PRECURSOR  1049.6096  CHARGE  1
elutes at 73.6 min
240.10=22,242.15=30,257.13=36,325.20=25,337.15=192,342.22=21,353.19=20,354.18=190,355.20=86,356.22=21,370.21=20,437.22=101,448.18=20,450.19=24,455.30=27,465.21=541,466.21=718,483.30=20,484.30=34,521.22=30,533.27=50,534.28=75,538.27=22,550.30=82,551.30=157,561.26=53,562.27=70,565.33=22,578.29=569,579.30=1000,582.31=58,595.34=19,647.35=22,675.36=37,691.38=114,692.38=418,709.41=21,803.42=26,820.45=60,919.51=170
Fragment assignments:
- b3 +[Gln->pyro-Glu]-QPQ, 337.15
- b4 +Q, 465.21
- b5 +L, 578.29
- b6 +L, 691.38
- y4-NH3, 455.30
- b4-NH3, 448.18
- b5-NH3, 561.26
- a4, 437.22
- a5, 550.30
- int(PQQ), 354.18
- int(QQL), 370.21
- int(QQLL), 483.30
Call: [Gln->pyro-Glu]-QPQQLLQVL - 99%
PTMs: cyclisation to pyroglutamate on the N-terminus; Elemental formula: C48H80N12O14; Mass error: +10.1 ppm; Share of listed intensity explained: 37%; Protein: Mitochondrial import receptor subunit TOM20 homolog (TOMM20, Q15388); Species: Homo sapiens

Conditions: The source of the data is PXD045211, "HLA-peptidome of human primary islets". The sample comes from Homo sapiens. Recorded for this sample: material: pancreatic islets; clinical group: non-diabetic donor; treatment: none (untreated); extract: HLA class I-bound peptides (W6/32 immunoprecipitation). Measurement was carried out with no protease digestion. Instrument = timsTOF SCP.